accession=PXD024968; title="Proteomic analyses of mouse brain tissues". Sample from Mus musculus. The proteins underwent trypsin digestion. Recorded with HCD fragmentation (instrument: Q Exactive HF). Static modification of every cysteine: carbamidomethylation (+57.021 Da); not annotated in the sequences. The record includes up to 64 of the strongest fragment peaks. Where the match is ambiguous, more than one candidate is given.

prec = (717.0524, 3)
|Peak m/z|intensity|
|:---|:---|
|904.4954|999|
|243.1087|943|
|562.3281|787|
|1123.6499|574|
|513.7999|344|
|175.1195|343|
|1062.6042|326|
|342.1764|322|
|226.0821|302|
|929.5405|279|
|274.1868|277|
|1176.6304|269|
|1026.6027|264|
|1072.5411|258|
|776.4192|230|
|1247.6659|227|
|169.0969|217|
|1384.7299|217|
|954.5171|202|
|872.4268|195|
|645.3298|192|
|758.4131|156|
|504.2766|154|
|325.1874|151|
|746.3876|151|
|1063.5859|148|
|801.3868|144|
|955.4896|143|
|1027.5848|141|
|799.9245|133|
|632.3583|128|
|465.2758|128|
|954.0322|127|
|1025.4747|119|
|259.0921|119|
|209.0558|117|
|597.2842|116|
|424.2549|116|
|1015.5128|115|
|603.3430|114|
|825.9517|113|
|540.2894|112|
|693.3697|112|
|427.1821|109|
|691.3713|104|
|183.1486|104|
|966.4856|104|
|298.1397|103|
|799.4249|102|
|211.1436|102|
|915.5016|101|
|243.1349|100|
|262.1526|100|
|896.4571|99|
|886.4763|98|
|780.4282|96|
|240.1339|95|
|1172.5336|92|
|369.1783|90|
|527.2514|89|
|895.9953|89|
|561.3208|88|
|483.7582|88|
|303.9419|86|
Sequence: NQVPINVHANPGKYIIESR
Conf.: 99%
Mods: none | Matched intensity: 40% | Backbone bonds with an ion: 11 of 18 | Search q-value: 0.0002 | Taxon: Mus musculus | Order not shown by the fragments: N1-Q2, P4-I5, N6-V7, P11-K13, Y14-I15, I16-E17
Peak assignments:
175.1195: y1
226.0821: b2-NH3
243.1087: b2
262.1526: y2
325.1874: internal QVP
342.1764: b3
424.2549: internal VPIN
504.2766: y4
780.4282: y6
799.4249: y14 2+
799.9245: y14 2+ M+1
895.9953: y16-NH3 2+
904.4954: y16 2+
954.0322: y17 2+
1062.6042: y9
1176.6304: y10
1247.6659: y11
1384.7299: y12